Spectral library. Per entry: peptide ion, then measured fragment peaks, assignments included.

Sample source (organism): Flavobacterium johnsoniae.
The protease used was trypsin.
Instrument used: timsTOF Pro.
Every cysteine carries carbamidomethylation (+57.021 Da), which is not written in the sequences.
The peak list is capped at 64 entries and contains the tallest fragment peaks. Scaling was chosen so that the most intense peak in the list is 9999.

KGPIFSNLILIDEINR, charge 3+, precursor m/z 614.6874
227.175   445 LI internal; 266.122   411; 349.147   400; 357.252   597; 358.162   586 IDE internal; 380.205   1182 y6++
402.248   642 y3; 415.250   377; 416.752   512; 428.251   332 SNLI internal; 429.248   388 b8++; 430.772   496
437.244   343; 463.279   315; 486.794   332; 492.221   467; 513.239   456; 514.276   310
531.286   1745 y4; 542.334   1739 b10++; 542.826   360; 543.320   372 b5; 562.307   304; 578.749   417
581.769   1256; 584.355   366; 585.335   315; 590.364   343 b11-NH3++; 599.049   524; 604.663   366
608.305   394; 608.653   1075; 608.836   360; 609.325   343; 610.294   388; 620.275   349
624.308   462; 630.353   388 b6; 633.370   462; 646.314   7197 y5; 687.834   377; 699.431   490
709.367   428; 721.413   327; 735.323   439; 740.407   512; 744.409   4267 b7; 748.305   310
759.400   6806 y6; 791.848   355; 796.927   372; 806.890   349; 849.440   372; 857.454   760
857.488   7255 b8; 872.481   6318 y7; 873.463   810; 884.967   417; 925.532   343; 970.574   5024 b9
1083.651   484 b10; 1084.655   929; 1275.605   1954; 1841.998   9999
Confidence in the match: 99%

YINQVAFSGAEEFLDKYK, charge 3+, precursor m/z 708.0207
238.123   553; 243.108   2029 NQ internal; 249.158   1976 a2; 277.154   1844 b2; 333.691   547 y5++; 343.179   560
356.189   533; 385.168   679; 392.195   632; 396.186   679; 408.224   929; 413.211   685 NQVA internal
438.271   1061 y3; 477.787   468; 487.259   448; 519.256   639 b4; 527.259   830 y8-H2O++; 536.276   1383 y8++
543.262   790; 553.301   1666 y4; 560.286   698; 561.276   593; 573.301   757; 584.274   494
596.297   553; 609.325   547; 614.303   679; 616.377   613; 616.971   626; 643.812   1765 y11++
644.331   679; 647.322   1528; 664.656   468; 666.379   2676 y5; 677.252   501; 685.332   514
691.369   514; 694.850   580; 698.875   514; 709.869   501; 717.356   1567 y12++; 774.356   507
802.405   2411 y14++; 813.448   2490 y6; 833.397   738; 866.435   698 y15++; 866.933   981 y15++ isotope; 905.934   1087
929.928   804; 943.488   1021; 980.502   1193 b9; 981.538   520; 985.979   698; 1054.542   705
1199.587   1891 y10; 1217.636   685; 1286.618   613 y11; 1433.703   1113 y12; 1504.736   6093 y13; 1713.848   1166 y15-H2O
1715.839   1720; 1810.877   1284; 1828.876   1937 y16-NH3; 1845.901   9999 y16
Confidence in the match: 99%

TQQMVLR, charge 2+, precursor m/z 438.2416
217.065   527; 240.090   765; 242.095   688; 288.199   1148 y2; 293.120   918; 329.187   876
342.144   485; 342.170   298; 346.144   1267; 347.188   408; 359.178   408; 361.682   816
363.156   451; 368.234   536; 370.197   544; 370.245   1105 y3-NH3; 372.140   348; 375.692   476
378.712   944; 379.319   306; 383.231   663; 386.138   289; 387.271   2109 y3; 399.200   332
399.703   451; 400.197   774; 406.708   408; 407.264   485; 415.095   442; 418.182   348
426.251   374; 431.163   604; 435.336   442; 443.278   493; 460.281   595; 473.257   502
518.310   4914 y4; 522.315   442; 524.217   553; 524.365   502; 531.318   3181; 532.212   408
584.343   434; 602.354   2253; 608.262   332; 611.339   391; 628.346   357; 628.362   332
629.351   357 y5-NH3; 629.367   723; 630.333   527; 631.347   527; 632.382   459; 635.312   391
641.482   289; 646.369   9999 y5; 657.368   451; 662.347   323; 680.360   1402; 740.377   1020
749.410   272; 757.409   1276 y6-NH3; 758.402   2279; 774.422   1131 y6
Confidence in the match: 99%